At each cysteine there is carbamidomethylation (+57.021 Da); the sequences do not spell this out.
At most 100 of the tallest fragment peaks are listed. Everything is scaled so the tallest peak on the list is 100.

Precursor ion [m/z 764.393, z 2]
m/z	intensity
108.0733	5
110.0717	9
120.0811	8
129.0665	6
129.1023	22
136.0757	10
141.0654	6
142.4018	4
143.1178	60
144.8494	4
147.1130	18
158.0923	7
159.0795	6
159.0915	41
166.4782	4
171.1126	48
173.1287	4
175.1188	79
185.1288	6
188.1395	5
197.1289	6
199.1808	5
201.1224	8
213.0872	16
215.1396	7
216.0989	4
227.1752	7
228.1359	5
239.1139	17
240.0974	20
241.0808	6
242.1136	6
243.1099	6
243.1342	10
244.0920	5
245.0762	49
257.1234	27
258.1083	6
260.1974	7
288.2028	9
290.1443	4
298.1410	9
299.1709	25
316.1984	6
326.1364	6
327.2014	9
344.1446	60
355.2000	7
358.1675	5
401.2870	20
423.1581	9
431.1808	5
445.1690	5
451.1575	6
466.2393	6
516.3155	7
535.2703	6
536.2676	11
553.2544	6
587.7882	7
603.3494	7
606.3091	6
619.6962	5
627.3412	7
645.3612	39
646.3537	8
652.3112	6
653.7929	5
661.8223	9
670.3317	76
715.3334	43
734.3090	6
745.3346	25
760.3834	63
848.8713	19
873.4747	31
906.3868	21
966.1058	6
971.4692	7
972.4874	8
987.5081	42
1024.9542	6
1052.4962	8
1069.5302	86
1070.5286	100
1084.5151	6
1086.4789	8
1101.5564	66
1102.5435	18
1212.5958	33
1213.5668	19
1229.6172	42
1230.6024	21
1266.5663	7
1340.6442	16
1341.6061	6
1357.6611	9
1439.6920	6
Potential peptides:
#1 AVQQNNLDEDLIR - 99%
Mods: none
Elemental formula: C63H106N20O24
Calculated mass: 1526.7689 Da
Protein match: Ubiquitin-like modifier-activating enzyme 1 (UBA1, P22314)
Protein positions: 372-384
Organism: Homo sapiens
Measured neutral mass: 1526.771 Da
Labelled peaks: 143.12 a_2, 158.09 y_1-NH3, 171.11 b_2, 175.12 y_1, 199.18 internal LI-CO, 227.18 internal LI, 228.14 internal VQ, 243.11 internal QN, 245.08 internal DE, 257.12 internal QQ, 288.20 y_2, 299.17 b_3, 401.29 y_3, 516.32 y_4, 606.31 y_10-H2O²⁺, 627.34 y_5-H2O, 645.36 y_5, 670.33 y_11-H2O²⁺, 760.38 y_6, 873.47 y_7, 987.51 y_8, 1084.52 y_9-NH3, 1101.56 y_9, 1212.60 y_10-NH3, 1229.62 y_10, 1340.64 y_11-NH3, 1357.66 y_11, 1439.69 y_12-NH3

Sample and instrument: In terms of species, the sample is from Homo sapiens. Cells lysed in 8 M urea, 50 mM NH4HCO3 and 5 mM IAA; sequential Lys-C/trypsin in-solution digestion; C18 Sep-Pak cleanup; 24 fractions; LC-MS/MS on Q Exactive; Mascot search against Swiss-Prot. Sample conditions: run type: fraction series; strain: MHCC97H; material: cells; health: hepatocellular carcinoma; method: Q Exactive, data-dependent LC-MS/MS; fraction: fraction 19. Dissociation method: HCD.